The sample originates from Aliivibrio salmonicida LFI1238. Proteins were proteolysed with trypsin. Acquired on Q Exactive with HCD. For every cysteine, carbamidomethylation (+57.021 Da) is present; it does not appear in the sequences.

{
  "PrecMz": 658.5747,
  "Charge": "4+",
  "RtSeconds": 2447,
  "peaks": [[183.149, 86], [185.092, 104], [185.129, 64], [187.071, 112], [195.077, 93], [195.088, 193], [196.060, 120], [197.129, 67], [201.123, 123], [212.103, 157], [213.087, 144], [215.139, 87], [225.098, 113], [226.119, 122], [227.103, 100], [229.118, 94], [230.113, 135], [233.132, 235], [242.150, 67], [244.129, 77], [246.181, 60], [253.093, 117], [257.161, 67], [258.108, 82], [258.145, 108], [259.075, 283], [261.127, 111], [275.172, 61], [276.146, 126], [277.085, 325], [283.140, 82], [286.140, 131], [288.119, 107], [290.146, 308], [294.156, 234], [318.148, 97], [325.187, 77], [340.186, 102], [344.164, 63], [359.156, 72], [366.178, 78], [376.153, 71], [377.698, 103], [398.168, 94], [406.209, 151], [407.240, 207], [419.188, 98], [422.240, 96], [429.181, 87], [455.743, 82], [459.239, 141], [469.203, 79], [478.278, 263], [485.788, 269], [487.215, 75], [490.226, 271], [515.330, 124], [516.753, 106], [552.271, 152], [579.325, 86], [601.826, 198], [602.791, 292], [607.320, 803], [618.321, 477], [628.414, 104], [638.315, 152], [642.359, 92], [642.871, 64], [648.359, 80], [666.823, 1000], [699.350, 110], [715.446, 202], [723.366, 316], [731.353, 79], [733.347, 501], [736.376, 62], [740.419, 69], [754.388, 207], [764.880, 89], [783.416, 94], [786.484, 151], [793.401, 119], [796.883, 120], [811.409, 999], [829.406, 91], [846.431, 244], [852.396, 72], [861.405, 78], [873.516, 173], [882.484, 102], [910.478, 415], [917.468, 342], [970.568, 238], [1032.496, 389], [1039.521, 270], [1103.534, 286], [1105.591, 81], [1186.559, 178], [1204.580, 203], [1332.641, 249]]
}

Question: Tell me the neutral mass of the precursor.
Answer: Neutral mass: 2630.270 Da; formula: (m/z − 1.00728) × 4.

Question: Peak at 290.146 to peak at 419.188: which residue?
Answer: The interval measures 129.042 and matches glutamate (E), residue mass 129.043.

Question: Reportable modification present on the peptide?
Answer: Yes. Present: oxidation on M11.

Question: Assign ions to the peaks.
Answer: 290.146 y(2) | 419.188 y(3) | 490.226 y(4) | 618.321 y(5) | 733.347 y(6) | 846.431 y(7) | 917.468 y(8) | 459.239 y(8)^2 | 1032.496 y(9) | 516.753 y(9)^2 | 1103.534 y(10) | 552.271 y(10)^2 | 1204.580 y(11) | 602.791 y(11)^2 | 638.315 y(12)^2 | 1332.641 y(13) | 666.823 y(13)^2 | 723.366 y(14)^2 | 796.883 y(15)^2 | 861.405 y(16)^2 | 195.088 b(2) | 294.156 b(3) | 407.240 b(4) | 478.278 b(5) | 607.320 b(6) | 754.388 b(7) | 377.698 b(7)^2 | 811.409 b(8) | 406.209 b(8)^2 | 910.478 b(9) | 455.743 b(9)^2 | 1039.521 b(10) | 1186.559 b(11) | 764.880 b(15)^2 | 829.406 y(7)-NH3 | 852.396 y(16)-H2O^2 | 276.146 b(3)-H2O | 736.376 b(7)-H2O | 793.401 b(8)-H2O | 579.325 a(6) | 783.416 a(8) | 882.484 a(9) | 185.129 internal LA | 187.071 internal AD | 201.123 internal VE-CO | 212.103 internal GAT-H2O | 229.118 internal VE | 230.113 internal GAT | 233.132 internal M[Oxidation]I-CO | 242.150 internal IGA | 244.129 internal DK | 258.108 internal ADA | 259.075 internal EM[Oxidation]-H2O | 261.127 internal M[Oxidation]I | 277.085 internal EM[Oxidation] | 286.140 internal GVE | 288.119 internal TAD | 318.148 internal M[Oxidation]IG | 359.156 internal ATAD | 376.153 internal VEM[Oxidation]

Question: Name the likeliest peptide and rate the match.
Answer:
* HGVLAEFGVEM[Oxidation]IGATADAIDKAEDR (confident)

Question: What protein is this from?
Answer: Carbamoyl phosphate synthase large chain (carB, B6END0), residues 105 to 129.

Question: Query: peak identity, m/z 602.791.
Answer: The m/z 602.791 peak is y(11)^2, meaning the last 11 residues (TADAIDKAEDR), charge 2+.

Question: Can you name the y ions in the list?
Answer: y2, y3, y4, y5, y6, y7, y8, y9, y10, y11, y12, y13, y14, y15 and y16.

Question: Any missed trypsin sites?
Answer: n = 1; after K21.